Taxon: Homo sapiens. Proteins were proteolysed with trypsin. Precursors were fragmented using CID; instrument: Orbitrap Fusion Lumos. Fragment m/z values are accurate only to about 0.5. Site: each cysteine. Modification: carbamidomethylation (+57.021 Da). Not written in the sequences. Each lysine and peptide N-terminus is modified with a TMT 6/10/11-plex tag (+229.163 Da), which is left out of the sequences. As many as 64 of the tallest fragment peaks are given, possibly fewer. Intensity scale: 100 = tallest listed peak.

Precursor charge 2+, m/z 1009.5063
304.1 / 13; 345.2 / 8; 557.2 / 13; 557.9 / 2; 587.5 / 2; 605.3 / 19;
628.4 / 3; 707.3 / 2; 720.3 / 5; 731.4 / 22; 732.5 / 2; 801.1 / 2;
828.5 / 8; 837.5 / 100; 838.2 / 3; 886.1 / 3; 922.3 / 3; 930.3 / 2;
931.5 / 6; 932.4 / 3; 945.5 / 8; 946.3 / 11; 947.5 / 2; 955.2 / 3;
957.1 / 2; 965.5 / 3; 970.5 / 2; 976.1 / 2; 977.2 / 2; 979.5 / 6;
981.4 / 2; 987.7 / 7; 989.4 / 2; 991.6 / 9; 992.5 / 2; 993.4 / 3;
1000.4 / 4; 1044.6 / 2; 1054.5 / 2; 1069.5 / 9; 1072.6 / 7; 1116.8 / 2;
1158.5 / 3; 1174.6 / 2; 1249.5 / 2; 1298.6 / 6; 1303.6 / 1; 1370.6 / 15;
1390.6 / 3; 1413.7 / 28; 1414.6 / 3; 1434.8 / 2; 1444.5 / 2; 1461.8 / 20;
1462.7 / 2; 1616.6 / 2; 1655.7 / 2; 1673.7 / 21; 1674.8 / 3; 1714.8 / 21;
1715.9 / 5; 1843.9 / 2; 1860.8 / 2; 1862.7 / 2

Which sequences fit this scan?
DPDASKPEDWDER
Probability: 99%

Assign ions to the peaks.
y12++ at 837.5, b9 at 1413.7, y10++ at 731.4, y12 at 1673.7, b11 at 1714.8, y10 at 1461.8, y4 at 605.3, b3 at 557.2, y2 at 304.1, y7 at 946.3, y12-H2O++ at 828.5, b1 at 345.2, b6 at 1072.6, b8 at 1298.6, b11 isotope at 1715.9, y5 at 720.3, parent-H2O++ at 1000.4, y12 isotope at 1674.8, b9 isotope at 1414.6, b4 at 628.4, y9 at 1390.6, y7 isotope at 947.5, y12-H2O at 1655.7, b12 at 1843.9, y10 isotope at 1462.7

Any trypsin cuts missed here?
Zero missed sites.

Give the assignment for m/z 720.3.
At m/z 720.3: y5, corresponding to the last 5 residues (DWDER), charge 1+.

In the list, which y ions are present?
y2, y4, y5, y7, y9, y10 and y12.